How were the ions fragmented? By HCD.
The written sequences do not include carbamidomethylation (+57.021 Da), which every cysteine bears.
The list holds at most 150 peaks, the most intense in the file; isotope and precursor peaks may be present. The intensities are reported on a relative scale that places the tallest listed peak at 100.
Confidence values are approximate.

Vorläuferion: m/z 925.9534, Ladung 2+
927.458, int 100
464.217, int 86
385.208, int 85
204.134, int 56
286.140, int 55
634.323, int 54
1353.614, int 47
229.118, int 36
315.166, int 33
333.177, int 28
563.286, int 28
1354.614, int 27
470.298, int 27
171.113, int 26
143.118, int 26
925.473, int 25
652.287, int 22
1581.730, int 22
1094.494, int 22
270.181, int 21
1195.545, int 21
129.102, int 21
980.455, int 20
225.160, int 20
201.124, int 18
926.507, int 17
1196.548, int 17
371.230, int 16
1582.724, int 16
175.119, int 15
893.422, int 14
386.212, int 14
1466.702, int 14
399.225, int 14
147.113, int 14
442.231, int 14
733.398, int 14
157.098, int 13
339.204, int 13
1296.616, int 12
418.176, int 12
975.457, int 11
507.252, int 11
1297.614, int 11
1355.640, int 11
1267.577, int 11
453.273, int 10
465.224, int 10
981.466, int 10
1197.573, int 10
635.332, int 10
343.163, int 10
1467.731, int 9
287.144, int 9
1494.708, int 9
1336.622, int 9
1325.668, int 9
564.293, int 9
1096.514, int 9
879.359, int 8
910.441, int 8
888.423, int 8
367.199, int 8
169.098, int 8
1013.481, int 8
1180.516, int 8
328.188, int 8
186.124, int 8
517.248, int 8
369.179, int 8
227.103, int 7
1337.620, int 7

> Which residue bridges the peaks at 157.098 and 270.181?
gap=113.083; residue=leucine or isoleucine (L/I); residue mass=113.084

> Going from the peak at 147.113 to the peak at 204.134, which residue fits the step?
Gap of 57.021 observed, consistent with residue mass 57.021 for glycine (G).

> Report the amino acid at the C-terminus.
Lysine, written K.

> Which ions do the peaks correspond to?
129.102 a2, 143.118 GI-28 internal, 147.113 y1, 157.098 b2, 171.113 GI internal, 186.124 y2-18, 201.124 ID-28 internal, 204.134 y2, 229.118 ID internal, 270.181 b3, 286.140 GID internal, 287.144 GID internal+i, 315.166 y3-18, 333.177 y3, 367.199 b4-18, 385.208 b4, 386.212 b4+i, 399.225 GIDL internal, 418.176 SCVA internal, 464.217 y4, 465.224 y4+i, 563.286 y5, 564.293 y5+i, 634.323 y6, 635.332 y6+i, 733.398 y7, 893.422 y8, 980.455 y9, 981.466 y9+i, 1094.494 y10, 1195.545 y11, 1196.548 y11+i, 1353.614 y13, 1354.614 y13+i, 1466.702 y14, 1581.730 y15, 1582.724 y15+i

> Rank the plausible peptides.
VGIDLGTTNSCVAVMEGK
Confidence: confident, 99%
Runners-up: none

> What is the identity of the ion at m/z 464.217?
Peak at m/z 464.217, assigned y4: the last 4 residues (MEGK), charge 1+.

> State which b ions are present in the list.
b2, b3 and b4.

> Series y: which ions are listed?
y1, y2, y3, y4, y5, y6, y7, y8, y9, y10, y11, y13, y14 and y15.

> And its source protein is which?
Stress-70 protein, mitochondrial (HSPA9, P38646), residues 56 to 73.